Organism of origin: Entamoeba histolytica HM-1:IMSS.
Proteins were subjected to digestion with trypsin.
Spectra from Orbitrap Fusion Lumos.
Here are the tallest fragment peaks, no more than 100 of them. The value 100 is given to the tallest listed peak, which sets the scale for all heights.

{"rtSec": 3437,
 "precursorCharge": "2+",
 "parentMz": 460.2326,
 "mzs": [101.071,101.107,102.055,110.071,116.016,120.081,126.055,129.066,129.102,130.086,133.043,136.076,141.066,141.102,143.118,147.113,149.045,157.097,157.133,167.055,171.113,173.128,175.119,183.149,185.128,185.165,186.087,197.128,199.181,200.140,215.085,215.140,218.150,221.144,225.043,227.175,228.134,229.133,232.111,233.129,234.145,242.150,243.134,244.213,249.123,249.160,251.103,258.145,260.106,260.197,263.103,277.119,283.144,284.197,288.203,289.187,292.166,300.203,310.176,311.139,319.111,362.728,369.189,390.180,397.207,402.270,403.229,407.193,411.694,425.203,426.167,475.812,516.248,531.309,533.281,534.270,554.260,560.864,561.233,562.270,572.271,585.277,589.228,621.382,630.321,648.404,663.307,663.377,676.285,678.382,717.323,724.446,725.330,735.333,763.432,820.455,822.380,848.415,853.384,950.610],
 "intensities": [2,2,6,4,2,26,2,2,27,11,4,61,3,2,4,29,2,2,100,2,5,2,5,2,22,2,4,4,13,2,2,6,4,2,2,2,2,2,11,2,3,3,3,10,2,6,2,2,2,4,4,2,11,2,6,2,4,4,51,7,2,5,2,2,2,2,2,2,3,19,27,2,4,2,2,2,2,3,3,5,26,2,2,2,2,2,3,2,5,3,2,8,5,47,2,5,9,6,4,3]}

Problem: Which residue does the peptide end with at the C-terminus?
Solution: Lysine [K].

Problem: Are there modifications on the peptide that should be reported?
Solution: Modifications to report: none.

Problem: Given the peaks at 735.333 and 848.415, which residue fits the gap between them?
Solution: Observed difference: 113.082. Matching residue: leucine or isoleucine (L/I). Residue mass: 113.084.

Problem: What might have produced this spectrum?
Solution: ALYFDYK
Estimated probability: 0.99

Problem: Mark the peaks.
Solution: 157.133 a2 | 136.076 imm Y | 310.176 y2 | 735.333 y5 | 147.113 y1 | 426.167 int YFD | 129.102 y1-H2O | 572.271 y4 | 120.081 imm F | 185.128 b2 | 425.203 y3 | 283.144 int YF-CO | 130.086 y1-NH3 | 311.139 int YF | 848.415 y6 | 292.166 y2-H2O | 263.103 int FD | 407.193 y3-H2O | 589.228 int YFDY | 101.107 imm K | 717.323 y5-H2O | 554.260 y4-H2O

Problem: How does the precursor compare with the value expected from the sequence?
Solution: Using the theoretical m/z of 460.2316, one obtains an error of +2.1 ppm.

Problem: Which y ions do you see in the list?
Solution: y1, y2, y3, y4, y5 and y6.